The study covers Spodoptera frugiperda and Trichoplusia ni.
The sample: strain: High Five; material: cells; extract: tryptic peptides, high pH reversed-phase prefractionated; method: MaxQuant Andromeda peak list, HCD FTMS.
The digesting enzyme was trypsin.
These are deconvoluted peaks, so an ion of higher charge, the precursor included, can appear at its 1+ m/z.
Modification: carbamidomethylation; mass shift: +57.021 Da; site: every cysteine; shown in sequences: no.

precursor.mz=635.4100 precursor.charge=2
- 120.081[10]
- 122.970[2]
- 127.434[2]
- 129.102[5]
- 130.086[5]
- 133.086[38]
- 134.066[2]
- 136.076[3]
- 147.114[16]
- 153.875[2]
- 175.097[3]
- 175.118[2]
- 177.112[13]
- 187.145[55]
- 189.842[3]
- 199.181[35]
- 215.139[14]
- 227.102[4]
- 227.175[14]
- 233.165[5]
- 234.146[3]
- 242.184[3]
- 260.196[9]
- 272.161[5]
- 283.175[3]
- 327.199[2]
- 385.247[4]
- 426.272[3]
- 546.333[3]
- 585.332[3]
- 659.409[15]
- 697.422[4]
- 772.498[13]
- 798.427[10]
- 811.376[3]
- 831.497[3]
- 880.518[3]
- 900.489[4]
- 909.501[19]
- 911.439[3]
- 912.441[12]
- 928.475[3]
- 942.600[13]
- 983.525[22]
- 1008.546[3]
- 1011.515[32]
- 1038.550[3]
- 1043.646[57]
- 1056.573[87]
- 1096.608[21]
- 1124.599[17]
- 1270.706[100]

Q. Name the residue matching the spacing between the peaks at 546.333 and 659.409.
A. The residue matching the gap of 113.076 is leucine or isoleucine (L/I), residue mass 113.084.

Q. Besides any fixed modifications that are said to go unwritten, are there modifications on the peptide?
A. No, there is none to report.

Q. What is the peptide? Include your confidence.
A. IITGLILQAISK, 99%

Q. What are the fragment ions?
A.
147.114 → y1
234.146 → y2
546.333 → y5
659.409 → y6
772.498 → y7
942.600 → y9
1043.646 → y10
227.175 → b2
385.247 → b4
129.102 → y1-H2O
130.086 → y1-NH3
199.181 → a2
272.161 → ITG internal
426.272 → ILQA internal

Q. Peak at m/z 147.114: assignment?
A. The ion observed at m/z 147.114 is y1. It represents the last residue (K), charge 1+.

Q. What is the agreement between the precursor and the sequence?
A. By calculation the m/z is 635.4107, which means an error of -1.0 ppm.